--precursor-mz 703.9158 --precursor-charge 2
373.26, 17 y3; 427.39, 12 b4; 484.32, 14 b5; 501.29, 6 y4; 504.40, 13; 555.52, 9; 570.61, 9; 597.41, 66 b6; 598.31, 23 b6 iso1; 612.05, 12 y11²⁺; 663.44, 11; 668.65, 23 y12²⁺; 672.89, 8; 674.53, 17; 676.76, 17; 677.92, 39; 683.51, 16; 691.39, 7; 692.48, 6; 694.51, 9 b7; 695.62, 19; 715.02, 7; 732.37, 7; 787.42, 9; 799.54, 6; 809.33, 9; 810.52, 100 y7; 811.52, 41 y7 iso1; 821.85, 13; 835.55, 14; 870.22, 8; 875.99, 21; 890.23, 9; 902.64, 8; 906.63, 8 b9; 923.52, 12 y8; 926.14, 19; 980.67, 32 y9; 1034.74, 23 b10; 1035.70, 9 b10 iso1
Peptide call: ALELGIPVLQPEK
Assignment confidence: very strong
Error: -0.7 ppm
Intensity explained: 58%
Backbone bonds with an ion: 8 of 12
Protein match: Methionyl-tRNA formyltransferase (fmt, A0ABT5ULJ6)
Residues: 55-67
Precursor neutral mass: 1405.817 Da
Stretches of unproven order: E3-L4, V8-L9, P11-K13

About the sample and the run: Organism(s): Eubacterium limosum. Recorded for this sample: strain: ATCC 8486; genome: CP019962.1; material: cells; treatment: gamma-butyrobetaine as growth substrate; dose: 50 mM; medium: defined anaerobic low salt medium. Cleaved with trypsin. Instrument of acquisition: Orbitrap Fusion. Fragment tolerance: 0.5 m/z.